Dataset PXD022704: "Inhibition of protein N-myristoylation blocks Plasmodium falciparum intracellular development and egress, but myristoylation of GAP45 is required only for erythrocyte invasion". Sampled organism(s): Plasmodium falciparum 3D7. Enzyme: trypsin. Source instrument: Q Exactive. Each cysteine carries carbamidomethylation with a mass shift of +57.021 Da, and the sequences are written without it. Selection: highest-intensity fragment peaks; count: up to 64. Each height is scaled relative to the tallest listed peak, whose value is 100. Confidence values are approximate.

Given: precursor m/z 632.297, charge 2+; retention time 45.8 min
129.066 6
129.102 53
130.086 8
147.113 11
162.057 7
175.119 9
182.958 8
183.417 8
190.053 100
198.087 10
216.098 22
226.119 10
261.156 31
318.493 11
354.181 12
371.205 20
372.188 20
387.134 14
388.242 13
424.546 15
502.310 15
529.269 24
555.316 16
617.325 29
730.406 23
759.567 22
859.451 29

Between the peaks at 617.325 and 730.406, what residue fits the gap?
The gap amounts to 113.081; the matching residue is leucine or isoleucine (L/I) at residue mass 113.084.

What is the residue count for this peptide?
10 amino acid residues.

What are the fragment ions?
{"b1": 190.053, "y1-H2O": 129.102, "y2": 261.156, "y7": 859.451, "y5": 617.325, "y6": 730.406, "NT internal": 216.098, "y3-H2O": 371.205, "y3-NH3": 372.188, "b3-H2O": 387.134, "y1": 147.113, "NT-H2O internal": 198.087, "y1-NH3": 130.086, "a1": 162.057}

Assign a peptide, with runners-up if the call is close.
[Acetyl]-M[Oxidation]NTELDLQNK
Match confidence: 99%
Not ruled out: none found

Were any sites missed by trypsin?
Zero.

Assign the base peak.
The ion b1 accounts for m/z 190.053: the first residue (M), charge 1+.

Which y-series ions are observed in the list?
y1, y2, y5, y6 and y7.

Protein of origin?
Sorting assembly machinery 50 kDa subunit, putative (PF3D7_0608310, A0A143ZW95), residues 1 to 10.